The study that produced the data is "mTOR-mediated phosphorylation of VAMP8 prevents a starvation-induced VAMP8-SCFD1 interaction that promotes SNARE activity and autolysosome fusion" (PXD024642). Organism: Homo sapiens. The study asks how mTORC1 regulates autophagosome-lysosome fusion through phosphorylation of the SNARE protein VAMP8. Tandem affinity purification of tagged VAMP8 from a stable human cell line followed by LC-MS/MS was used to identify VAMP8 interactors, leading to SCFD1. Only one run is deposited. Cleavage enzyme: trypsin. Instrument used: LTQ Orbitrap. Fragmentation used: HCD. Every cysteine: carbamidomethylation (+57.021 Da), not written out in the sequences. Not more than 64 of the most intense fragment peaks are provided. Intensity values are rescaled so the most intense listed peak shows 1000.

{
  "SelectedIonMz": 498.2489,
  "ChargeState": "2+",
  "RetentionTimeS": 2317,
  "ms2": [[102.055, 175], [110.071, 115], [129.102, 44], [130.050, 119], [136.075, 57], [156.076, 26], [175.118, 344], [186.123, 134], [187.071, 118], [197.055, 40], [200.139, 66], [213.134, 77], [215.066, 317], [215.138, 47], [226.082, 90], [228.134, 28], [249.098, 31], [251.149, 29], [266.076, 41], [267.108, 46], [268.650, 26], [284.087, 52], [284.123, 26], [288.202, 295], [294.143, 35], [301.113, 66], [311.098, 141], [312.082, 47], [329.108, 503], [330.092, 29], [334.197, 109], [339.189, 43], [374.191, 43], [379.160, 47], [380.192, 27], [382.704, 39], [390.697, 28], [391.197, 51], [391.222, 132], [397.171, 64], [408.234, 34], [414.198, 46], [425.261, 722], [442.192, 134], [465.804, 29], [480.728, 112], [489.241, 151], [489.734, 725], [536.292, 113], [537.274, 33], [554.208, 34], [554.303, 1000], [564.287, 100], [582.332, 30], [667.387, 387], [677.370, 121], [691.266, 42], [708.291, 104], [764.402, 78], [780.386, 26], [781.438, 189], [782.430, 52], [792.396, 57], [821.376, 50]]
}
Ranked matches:
- (+27.99)-GENLEHLR [0.85]
PTMs: formylation on the N-terminus | Chemical formula: C41H66N14O15 | Matched intensity: 78% | Cleavages seen: 6 of 7 | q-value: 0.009 | Source protein: Vesicle-associated membrane protein 8 (VAMP8, Q9BV40) | Position in protein: 38-45 | Observed mass: 994.483 Da | Order not shown by the fragments: G1-E2
Annotated peaks: 102.055 immonium E, 110.071 immonium H, 175.118 y1, 187.071 a2, 197.055 b2-H2O, 200.139 int. NL-CO, 215.066 b2, 228.134 int. NL, 249.098 int. EH-H2O, 251.149 int. HL, 267.108 int. EH, 268.650 y4-H2O 2+, 288.202 y2, 301.113 a3, 311.098 b3-H2O, 312.082 b3-NH3, 329.108 b3, 334.197 y5 2+, 380.192 int. LEH, 382.704 y6-NH3 2+, 391.222 y6 2+, 408.234 y3-NH3, 414.198 a4, 425.261 y3, 442.192 b4, 489.241 precursor-H2O 2+, 489.734 precursor-NH3 2+, 536.292 y4-H2O, 537.274 y4-NH3, 554.208 b5-NH3, 554.303 y4, 667.387 y5, 691.266 b6-NH3, 708.291 b6, 764.402 y6-NH3, 821.376 b7